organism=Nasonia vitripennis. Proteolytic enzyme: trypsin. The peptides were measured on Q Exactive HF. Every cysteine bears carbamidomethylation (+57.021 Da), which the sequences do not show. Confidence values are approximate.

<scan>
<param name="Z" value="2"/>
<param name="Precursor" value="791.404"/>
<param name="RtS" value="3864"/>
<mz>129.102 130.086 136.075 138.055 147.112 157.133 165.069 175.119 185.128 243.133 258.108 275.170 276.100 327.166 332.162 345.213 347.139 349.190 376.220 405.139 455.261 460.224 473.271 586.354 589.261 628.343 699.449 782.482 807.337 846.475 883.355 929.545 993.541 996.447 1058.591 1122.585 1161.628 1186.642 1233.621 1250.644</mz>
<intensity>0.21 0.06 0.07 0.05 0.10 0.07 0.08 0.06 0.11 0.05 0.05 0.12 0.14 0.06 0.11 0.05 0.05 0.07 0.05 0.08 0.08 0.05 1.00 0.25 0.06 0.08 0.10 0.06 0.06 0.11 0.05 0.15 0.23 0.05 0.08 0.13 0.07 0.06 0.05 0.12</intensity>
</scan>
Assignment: LAM(ox)QEFM(ox)ILPTGAK - secure, 99%
Backbone bonds with an ion: 10 of 13
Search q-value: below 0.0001
Order not shown by the fragments: L1-A2, M7-I8, G12-A13
Labelled peaks:
* 129.10 = y1-H2O
* 130.09 = y1-NH3
* 147.11 = y1
* 157.13 = a2
* 185.13 = b2
* 258.11 = QE internal
* 275.17 = y3
* 276.10 = M(ox)Q internal
* 327.17 = PTGA internal
* 332.16 = b3
* 347.14 = AM(ox)Q internal
* 376.22 = y4
* 455.26 = y5-H2O
* 460.22 = b4
* 473.27 = y5
* 586.35 = y6
* 589.26 = b5
* 846.48 = y8
* 929.55 = y9-CH4SO
* 993.54 = y9
* 996.45 = b8
* 1058.59 = y10-CH4SO
* 1122.59 = y10
* 1186.64 = y11-CH4SO
* 1233.62 = y11-NH3
* 1250.64 = y11